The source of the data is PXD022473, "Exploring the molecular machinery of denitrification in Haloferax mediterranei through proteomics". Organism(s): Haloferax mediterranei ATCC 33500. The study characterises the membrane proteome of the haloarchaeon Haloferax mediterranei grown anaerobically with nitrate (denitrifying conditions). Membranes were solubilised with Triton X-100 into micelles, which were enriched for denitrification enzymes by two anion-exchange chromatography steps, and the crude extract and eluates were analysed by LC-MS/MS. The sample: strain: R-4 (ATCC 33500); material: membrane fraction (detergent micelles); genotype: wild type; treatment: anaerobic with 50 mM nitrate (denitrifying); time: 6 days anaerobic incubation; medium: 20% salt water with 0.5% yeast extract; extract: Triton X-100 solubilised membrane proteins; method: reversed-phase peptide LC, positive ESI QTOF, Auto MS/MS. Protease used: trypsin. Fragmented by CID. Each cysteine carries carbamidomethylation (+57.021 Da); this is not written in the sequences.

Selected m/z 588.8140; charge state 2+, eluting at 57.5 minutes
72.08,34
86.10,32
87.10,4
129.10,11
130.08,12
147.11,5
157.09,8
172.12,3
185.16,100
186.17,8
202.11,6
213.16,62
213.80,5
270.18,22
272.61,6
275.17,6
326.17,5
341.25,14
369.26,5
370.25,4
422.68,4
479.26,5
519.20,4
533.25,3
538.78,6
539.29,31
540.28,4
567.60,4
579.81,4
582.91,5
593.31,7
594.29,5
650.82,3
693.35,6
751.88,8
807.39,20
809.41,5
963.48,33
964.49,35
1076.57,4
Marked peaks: [(72.08, "imm V"), (86.10, "imm L/I"), (147.11, "y1"), (185.16, "a2"), (213.16, "b2"), (270.18, "b3"), (275.17, "y3"), (369.26, "b4"), (479.26, "y5"), (539.29, "y11^2"), (579.81, "precursor-H2O^2"), (594.29, "y6"), (693.35, "y7"), (964.49, "y10")]
Proposed peptide: VIGVDVN[+0.9840]GFGAK
How sure: 75%
Other possibilities: VIGVDVNGFGAK picked at isotope +1 [10%]
Deamidation and a 13C precursor both add about 1 Da.
Protein match: Uncharacterized protein (HFX_0389, I3R1L5) | Position in protein: 66-77 | Organism: Haloferax mediterranei | Measured neutral mass: 1175.613 Da